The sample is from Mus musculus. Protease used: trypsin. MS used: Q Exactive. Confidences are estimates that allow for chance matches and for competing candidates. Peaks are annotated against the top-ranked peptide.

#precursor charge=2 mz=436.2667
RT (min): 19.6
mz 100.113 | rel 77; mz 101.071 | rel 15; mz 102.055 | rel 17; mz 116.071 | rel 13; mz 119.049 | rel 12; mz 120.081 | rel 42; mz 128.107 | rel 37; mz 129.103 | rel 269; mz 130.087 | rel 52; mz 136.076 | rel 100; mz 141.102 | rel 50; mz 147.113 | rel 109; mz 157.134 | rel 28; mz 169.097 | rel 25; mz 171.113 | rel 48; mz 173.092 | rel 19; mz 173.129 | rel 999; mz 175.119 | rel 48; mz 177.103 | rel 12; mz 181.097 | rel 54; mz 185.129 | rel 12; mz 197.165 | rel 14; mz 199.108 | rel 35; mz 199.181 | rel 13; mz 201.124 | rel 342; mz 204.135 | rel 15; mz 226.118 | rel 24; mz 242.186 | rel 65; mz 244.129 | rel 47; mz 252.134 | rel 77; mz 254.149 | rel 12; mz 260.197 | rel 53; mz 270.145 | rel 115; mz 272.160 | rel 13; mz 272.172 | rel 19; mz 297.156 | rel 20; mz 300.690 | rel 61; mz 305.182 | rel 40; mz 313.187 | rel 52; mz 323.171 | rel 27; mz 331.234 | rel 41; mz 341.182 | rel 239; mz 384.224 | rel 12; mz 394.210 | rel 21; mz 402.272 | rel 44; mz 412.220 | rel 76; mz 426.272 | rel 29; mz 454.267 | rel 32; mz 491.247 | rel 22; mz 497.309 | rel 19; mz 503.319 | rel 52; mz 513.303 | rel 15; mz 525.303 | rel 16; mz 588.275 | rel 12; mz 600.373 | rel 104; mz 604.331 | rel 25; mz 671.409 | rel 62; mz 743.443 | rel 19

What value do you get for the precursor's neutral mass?
The calculation (m/z − 1.00728) × 2 returns 870.519 Da.

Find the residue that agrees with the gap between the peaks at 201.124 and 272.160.
Taking the difference yields 71.036, in agreement with alanine (A), residue mass 71.037.

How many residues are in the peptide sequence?
9 residues long.

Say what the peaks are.
y1-18	129.103
y1-17	130.087
int. AP-28	141.102
y1	147.113
int. LA-28	157.134
int. AP	169.097
int. PT-28	171.113
int. TA	173.092
a2	173.129
int. PT-18	181.097
int. LA	185.129
int. PT	199.108
b2	201.124
int. TAA-18	226.118
y2-18	242.186
int. TAA	244.129
int. APT-18	252.134
b3-18	254.149
y2	260.197
int. APT	270.145
b3	272.160
y6^2	300.690
y3	331.234
int. APTA	341.182
y4	402.272
int. PTAAI	454.267
y5	503.319
y6	600.373
y7	671.409

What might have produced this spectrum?
SLAPTAAIK (99%)

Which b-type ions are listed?
b2 and b3.

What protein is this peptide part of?
Inter-alpha-trypsin inhibitor heavy chain H2 (Itih2, Q61703), residues 597 to 605.

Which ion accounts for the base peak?
At m/z 173.129 the ion is a2, which denotes the first 2 residues (SL), charge 1+, minus CO.

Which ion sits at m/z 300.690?
Assignment for m/z 300.690: y6^2, i.e. the last 6 residues (PTAAIK), charge 2+.